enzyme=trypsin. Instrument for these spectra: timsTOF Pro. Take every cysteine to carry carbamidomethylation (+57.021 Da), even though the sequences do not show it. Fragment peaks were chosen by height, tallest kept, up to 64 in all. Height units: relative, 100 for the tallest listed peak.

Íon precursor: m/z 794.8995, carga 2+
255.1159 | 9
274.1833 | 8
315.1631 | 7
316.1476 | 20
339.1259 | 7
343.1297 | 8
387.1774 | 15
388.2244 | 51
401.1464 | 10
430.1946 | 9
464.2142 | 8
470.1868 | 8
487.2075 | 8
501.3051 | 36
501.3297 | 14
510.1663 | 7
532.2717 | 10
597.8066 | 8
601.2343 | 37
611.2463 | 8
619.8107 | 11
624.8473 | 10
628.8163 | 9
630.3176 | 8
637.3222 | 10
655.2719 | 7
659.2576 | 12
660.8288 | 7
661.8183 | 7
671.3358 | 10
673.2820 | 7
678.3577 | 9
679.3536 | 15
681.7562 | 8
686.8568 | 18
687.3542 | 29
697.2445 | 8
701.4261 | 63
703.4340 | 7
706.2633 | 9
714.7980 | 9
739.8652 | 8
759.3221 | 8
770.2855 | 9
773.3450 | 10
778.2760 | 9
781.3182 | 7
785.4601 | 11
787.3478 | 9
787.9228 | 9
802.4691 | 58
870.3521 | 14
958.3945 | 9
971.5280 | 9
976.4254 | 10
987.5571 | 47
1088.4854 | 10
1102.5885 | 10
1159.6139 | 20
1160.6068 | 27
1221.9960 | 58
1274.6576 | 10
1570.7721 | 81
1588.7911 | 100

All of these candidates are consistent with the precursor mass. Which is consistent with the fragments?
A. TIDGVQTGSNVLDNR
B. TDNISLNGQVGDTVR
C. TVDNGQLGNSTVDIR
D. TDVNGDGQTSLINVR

Answer: D

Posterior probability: 99%
Marked peaks: 274.1833 = y2; 388.2244 = y3; 501.3051 = y4; 701.4261 = y6; 802.4691 = y7; 987.5571 = y9; 1102.5885 = y10; 1159.6139 = y11; 637.3222 = y12^2+; 686.8568 = y13^2+; 316.1476 = b3; 430.1946 = b4; 487.2075 = b5; 659.2576 = b7; 1088.4854 = b11; 785.4601 = y7-17; 628.8163 = y12-17^2+; 678.3577 = y13-17^2+; 470.1868 = b5-17; 770.2855 = b8-17; 870.3521 = b9-18; 687.3542 = y13^2+ M+1